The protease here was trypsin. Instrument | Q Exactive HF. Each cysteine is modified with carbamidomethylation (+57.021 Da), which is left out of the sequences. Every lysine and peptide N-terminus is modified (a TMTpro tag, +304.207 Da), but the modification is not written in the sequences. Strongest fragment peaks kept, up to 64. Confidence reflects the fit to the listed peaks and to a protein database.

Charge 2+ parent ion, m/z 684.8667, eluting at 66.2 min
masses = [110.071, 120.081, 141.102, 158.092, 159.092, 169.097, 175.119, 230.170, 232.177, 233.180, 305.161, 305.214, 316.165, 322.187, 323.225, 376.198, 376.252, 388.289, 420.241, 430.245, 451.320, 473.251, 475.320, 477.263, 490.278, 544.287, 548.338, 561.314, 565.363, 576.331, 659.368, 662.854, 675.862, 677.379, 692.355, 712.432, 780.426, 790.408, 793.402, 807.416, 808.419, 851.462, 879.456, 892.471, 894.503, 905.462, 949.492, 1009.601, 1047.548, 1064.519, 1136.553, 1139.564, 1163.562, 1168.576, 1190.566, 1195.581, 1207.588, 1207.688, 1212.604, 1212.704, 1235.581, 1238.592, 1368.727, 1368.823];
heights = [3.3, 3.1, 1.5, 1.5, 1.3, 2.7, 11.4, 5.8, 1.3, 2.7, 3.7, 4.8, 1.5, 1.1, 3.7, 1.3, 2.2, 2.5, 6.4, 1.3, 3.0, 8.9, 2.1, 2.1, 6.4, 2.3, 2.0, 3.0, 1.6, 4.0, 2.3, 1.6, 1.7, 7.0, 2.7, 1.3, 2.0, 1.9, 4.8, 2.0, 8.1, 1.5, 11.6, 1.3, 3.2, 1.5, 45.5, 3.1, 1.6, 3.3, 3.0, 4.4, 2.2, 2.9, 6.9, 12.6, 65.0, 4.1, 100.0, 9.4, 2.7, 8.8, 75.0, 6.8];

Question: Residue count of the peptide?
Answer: Residue count: 10.

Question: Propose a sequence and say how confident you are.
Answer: DGVTMAPAFR
Match confidence: 99%

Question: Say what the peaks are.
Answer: 120.081: immonium F, 158.092: y1-NH3, 175.119: y1, 305.161: y2-NH3, 305.214: tag ion, 316.165: int(PAF), 322.187: y2, 376.198: y3-NH3, 420.241: b1, 473.251: y4-NH3, 477.263: b2, 490.278: y4, 544.287: y5-NH3, 548.338: a3, 561.314: y5, 576.331: b3, 659.368: b4-H2O, 675.862: p-H2O++, 677.379: b4, 692.355: y6, 780.426: a5, 790.408: b5-H2O, 793.402: y7, 808.419: b5, 851.462: a6, 879.456: b6, 892.471: y8, 949.492: y9, 1047.548: b8, 1368.727: p

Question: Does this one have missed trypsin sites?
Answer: Count: 0.

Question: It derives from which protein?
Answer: Fibronectin type III and SPRY domain-containing protein 1 (Fsd1, A0A9K3Y875), residues 122 to 131.

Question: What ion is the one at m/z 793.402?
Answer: m/z 793.402 is y7: the last 7 residues (TMAPAFR), charge 1+.